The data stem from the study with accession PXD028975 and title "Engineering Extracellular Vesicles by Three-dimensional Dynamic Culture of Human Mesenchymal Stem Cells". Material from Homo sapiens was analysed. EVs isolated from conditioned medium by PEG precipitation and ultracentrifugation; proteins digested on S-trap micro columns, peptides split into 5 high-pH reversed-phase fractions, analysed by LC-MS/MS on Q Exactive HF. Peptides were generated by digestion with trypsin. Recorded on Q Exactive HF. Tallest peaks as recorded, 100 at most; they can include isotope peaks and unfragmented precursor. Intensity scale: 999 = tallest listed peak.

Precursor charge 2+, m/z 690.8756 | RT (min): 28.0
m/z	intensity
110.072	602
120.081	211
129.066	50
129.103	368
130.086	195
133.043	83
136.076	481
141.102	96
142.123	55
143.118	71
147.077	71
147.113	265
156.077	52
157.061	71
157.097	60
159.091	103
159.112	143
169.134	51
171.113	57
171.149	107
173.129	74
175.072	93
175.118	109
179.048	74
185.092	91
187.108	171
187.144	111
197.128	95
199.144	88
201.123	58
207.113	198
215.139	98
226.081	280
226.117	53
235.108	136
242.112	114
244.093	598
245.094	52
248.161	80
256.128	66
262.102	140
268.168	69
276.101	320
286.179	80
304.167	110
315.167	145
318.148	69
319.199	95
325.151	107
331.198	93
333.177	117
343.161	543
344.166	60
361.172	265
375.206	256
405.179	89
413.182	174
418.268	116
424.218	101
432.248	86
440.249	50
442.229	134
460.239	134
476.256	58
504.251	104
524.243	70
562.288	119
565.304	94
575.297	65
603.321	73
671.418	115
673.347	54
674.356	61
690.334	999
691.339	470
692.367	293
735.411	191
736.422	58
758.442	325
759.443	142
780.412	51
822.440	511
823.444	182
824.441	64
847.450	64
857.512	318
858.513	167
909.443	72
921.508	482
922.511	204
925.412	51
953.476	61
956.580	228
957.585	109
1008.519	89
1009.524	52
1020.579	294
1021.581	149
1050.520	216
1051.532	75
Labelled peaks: 147.113 is y1; 248.161 is y2; 319.199 is y3; 418.268 is y4; 565.304 is y5; 735.411 is y7; 822.440 is y8; 921.508 is y9; 1020.579 is y10; 175.072 is b2; 262.102 is b3; 361.172 is b4; 460.239 is b5; 129.103 is y1-H2O; 130.086 is y1-NH3; 758.442 is y8-CH4SO; 857.512 is y9-CH4SO; 956.580 is y10-CH4SO; 157.061 is b2-H2O; 244.093 is b3-H2O; 343.161 is b4-H2O; 442.229 is b5-H2O; 147.077 is a2; 333.177 is a4; 432.248 is a5; 268.168 is internal-SVV-H2O; 286.179 is internal-SVV; 318.148 is internal-GLM[Oxidation]; 405.179 is internal-SGLM[Oxidation]; 245.094 is b3-H2O isotope; 344.166 is b4-H2O isotope; 759.443 is y8-CH4SO isotope; 823.444 is y8 isotope; 824.441 is y8 2nd isotope; 858.513 is y9-CH4SO isotope; 922.511 is y9 isotope; 957.585 is y10-CH4SO isotope; 1021.581 is y10 isotope
Proposed sequence: SSSVVVSGLM[Oxidation]VATK
Probability: 0.99
Formula: C58H105N15O21S; Calculated mass: 1379.7330 Da; Intensity explained: 46%; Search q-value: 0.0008; Protein match: Fibronectin (FN1, P02751); Residues: 1865-1878